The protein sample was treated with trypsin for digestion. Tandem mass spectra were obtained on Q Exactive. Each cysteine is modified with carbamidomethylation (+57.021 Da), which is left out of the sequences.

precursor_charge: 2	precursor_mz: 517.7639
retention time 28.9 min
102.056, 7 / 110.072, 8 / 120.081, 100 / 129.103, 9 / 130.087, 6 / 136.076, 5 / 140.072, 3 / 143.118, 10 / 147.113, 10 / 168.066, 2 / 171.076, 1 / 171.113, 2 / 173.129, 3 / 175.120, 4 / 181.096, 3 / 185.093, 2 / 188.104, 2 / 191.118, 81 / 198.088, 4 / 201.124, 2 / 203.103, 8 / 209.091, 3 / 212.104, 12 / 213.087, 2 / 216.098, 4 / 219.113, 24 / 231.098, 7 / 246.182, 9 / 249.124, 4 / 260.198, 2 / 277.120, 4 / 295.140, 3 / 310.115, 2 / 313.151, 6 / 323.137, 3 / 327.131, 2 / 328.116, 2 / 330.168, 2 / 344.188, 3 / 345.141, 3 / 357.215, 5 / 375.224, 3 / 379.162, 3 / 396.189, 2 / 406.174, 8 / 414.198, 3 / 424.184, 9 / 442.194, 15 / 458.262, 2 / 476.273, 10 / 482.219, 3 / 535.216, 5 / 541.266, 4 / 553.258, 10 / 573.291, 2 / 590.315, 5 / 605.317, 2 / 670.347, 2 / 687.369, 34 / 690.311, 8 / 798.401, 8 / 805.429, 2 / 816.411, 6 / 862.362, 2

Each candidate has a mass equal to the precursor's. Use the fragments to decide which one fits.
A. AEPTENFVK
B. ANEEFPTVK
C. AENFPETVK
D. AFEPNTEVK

D: AFEPNTEVK. In terms of matched b and y ions, the counts are 2 for A, 2 for B, 3 for C and 9 for D.

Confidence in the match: 99%
Ion assignments: 147.11 -> y1; 246.18 -> y2; 375.22 -> y3; 476.27 -> y4; 590.32 -> y5; 687.37 -> y6; 344.19 -> y6^2; 816.41 -> y7; 219.11 -> b2; 129.10 -> y1-18; 130.09 -> y1-17; 357.22 -> y3-18; 458.26 -> y4-18; 573.29 -> y5-17; 670.35 -> y6-17; 798.40 -> y7-18; 191.12 -> a2; 188.10 -> NT-28 internal; 198.09 -> NT-18 internal; 203.10 -> TE-28 internal; 212.10 -> PN internal; 213.09 -> TE-18 internal; 216.10 -> NT internal; 231.10 -> TE internal; 249.12 -> FE-28 internal; 277.12 -> FE internal; 295.14 -> PNT-18 internal; 313.15 -> PNT internal; 327.13 -> NTE-18 internal; 330.17 -> TEV internal; 345.14 -> NTE internal; 442.19 -> EPNT internal; 541.27 -> PNTEV internal; 102.06 -> Imm-E; 120.08 -> Imm-F